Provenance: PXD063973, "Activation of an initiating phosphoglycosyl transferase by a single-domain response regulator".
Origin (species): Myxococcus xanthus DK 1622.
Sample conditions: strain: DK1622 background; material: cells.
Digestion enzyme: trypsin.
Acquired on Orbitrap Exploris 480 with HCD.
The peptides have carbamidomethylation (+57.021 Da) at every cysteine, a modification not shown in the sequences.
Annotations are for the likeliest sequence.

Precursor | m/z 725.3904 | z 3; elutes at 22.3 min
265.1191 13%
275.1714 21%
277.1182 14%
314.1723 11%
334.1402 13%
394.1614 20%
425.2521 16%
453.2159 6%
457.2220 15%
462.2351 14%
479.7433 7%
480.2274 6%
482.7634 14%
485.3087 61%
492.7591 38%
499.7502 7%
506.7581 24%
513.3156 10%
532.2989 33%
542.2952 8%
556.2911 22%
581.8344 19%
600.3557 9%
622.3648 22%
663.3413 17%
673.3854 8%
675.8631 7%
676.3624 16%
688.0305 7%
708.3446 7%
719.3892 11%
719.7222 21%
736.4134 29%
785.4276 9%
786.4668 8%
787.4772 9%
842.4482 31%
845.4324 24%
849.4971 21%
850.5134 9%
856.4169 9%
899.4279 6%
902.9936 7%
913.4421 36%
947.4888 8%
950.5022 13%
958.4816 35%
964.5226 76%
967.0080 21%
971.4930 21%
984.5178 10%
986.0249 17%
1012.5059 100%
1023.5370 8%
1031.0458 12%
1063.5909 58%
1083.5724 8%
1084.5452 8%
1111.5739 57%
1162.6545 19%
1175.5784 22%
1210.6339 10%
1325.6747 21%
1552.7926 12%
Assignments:
- y3, 275.1714
- int(VVD), 314.1723
- y8^2, 425.2521
- b8^2, 457.2220
- y9^2, 482.7634
- y5, 485.3087
- b9^2, 506.7581
- y10^2, 532.2989
- b10^2, 556.2911
- y11^2, 581.8344
- y6, 622.3648
- b12^2, 663.3413
- p-H2O^3, 719.3892
- p-NH3^3, 719.7222
- y7, 736.4134
- b15^2, 845.4324
- y8, 849.4971
- b7, 856.4169
- b8, 913.4421
- y9-NH3, 947.4888
- b17^2, 950.5022
- y9, 964.5226
- y18^2, 967.0080
- a9, 984.5178
- b18^2, 986.0249
- b9, 1012.5059
- y19^2, 1031.0458
- y10, 1063.5909
- b10, 1111.5739
- y11, 1162.6545
- b11, 1210.6339
- b12, 1325.6747
- b14, 1552.7926
Likeliest peptide: IQEVRDDGVVVDLNHPLAGK
Estimated confidence: 0.99
Mods: none; Elemental formula: C94H156N28O31; Calculated monoisotopic mass: 2173.1491 Da; Mass error: +0.1 ppm; Protein: Peptidyl-prolyl cis-trans isomerase (slyD, Q1D9P9); Residues: 109-128; Taxon: Myxococcus xanthus; Residues the ladder does not order: E3-D7, P16-L17, G19-K20